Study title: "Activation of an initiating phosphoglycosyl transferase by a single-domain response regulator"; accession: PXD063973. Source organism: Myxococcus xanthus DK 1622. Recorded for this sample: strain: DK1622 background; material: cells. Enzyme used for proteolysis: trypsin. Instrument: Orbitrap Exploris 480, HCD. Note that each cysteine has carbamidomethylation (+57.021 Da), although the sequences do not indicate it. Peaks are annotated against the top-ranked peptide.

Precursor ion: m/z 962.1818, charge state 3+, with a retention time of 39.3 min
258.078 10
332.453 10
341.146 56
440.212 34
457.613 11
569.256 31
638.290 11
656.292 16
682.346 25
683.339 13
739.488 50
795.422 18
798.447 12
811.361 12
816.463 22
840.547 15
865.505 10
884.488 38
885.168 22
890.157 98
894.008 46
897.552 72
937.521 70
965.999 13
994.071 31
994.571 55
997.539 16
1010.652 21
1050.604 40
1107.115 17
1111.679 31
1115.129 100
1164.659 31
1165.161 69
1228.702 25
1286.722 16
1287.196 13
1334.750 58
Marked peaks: 739.49 is y(7), 897.55 is y(9), 1010.65 is y(10), 1111.68 is y(11), 865.51 is y(16)^2, 894.01 is y(17)^2, 937.52 is y(18)^2, 994.07 is y(19)^2, 1050.60 is y(20)^2, 1115.13 is y(21)^2, 1164.66 is y(22)^2, 1228.70 is y(23)^2, 1334.75 is y(25)^2, 890.16 is y(25)^3, 656.29 is b(6), 638.29 is b(6)-H2O, 341.15 is int(PDQ), 440.21 is int(PDQV), 569.26 is int(PDQVE), 682.35 is int(PDQVEL), 994.57 is y(19)^2+i, 1165.16 is y(22)^2+i
Sequence: SEPDQVELLSGVFEDKTLGTPIAAIVR
Probability: 50%
Close rivals: SEPDQVEILSGVFEDKTLGTPIAAIVR, 50%
Leucine and isoleucine cannot be told apart here.